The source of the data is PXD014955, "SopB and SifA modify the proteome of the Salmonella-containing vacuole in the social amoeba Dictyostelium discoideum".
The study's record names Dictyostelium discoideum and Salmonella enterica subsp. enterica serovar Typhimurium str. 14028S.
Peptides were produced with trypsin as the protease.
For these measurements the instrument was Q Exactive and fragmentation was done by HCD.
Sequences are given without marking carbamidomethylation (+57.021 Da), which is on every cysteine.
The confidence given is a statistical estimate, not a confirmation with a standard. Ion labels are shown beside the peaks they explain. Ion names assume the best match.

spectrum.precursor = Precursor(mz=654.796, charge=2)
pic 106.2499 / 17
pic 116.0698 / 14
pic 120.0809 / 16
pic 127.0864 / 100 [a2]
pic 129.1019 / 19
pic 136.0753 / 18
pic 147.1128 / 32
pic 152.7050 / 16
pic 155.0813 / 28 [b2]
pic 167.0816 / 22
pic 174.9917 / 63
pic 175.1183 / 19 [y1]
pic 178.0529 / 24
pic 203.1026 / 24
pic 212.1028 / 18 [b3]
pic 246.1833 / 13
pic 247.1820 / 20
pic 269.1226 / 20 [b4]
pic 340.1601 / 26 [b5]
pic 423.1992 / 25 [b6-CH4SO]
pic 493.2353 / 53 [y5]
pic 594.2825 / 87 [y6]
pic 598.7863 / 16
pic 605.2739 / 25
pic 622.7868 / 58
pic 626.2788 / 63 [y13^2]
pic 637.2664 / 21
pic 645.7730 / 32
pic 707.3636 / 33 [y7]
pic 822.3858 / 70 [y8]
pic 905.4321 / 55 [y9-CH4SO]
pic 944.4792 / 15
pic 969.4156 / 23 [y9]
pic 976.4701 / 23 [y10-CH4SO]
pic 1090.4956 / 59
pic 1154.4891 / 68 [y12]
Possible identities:
- GPGGAM(ox)DLTSSGSR [firm, 99%]
Modified residues: oxidation on M6; Theoretical neutral mass: 1307.5776 Da; Matched intensity: 58%; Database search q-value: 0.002; Source protein: Probable succinyl-CoA:3-ketoacid coenzyme A transferase, mitochondrial (oxct1, Q54JD9); Protein positions: 413-426; Neutral mass: 1307.577 Da